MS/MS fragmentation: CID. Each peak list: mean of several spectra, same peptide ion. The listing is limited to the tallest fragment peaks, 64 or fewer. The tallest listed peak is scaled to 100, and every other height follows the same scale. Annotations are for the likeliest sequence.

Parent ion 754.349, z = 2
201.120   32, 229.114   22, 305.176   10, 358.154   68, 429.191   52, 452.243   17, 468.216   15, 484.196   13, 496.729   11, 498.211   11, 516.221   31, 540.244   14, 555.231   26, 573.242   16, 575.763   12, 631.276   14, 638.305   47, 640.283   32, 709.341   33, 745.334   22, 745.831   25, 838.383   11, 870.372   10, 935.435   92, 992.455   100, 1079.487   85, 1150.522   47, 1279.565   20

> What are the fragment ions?
305.176 (y3 +SAK), 452.243 (y4 +F), 638.305 (y6 +GE), 709.341 (y7 +A), 838.383 (y8 +E), 935.435 (y9 +P), 468.216 (y9 2+), 992.455 (y10 +G), 496.729 (y10 2+), 1079.487 (y11 +S), 540.244 (y11 2+), 1150.522 (y12 +A), 575.763 (y12 2+), 1279.565 (y13 +E), 640.283 (y13 2+), 229.114 (b2 +DI), 358.154 (b3 +E), 429.191 (b4 +A), 516.221 (b5 +S), 573.242 (b6 +G), 870.372 (b9 +PEA), 631.276 (y13-H2O 2+), 498.211 (b5-H2O), 555.231 (b6-H2O), 201.120 (a2), 745.334 (precursor-H2O 2+), 745.831 (precursor-NH3 2+), 484.196 (int(PEAGE))

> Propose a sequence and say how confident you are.
DIEASGPEAGEFSAK - 0.99

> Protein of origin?
Aquaporin PIP2-3 (PIP2-3, Q9ATM7), residues 5 to 19 (not unique: other genes encoding it, 1).

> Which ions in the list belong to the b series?
b2, b3, b4, b5, b6 and b9.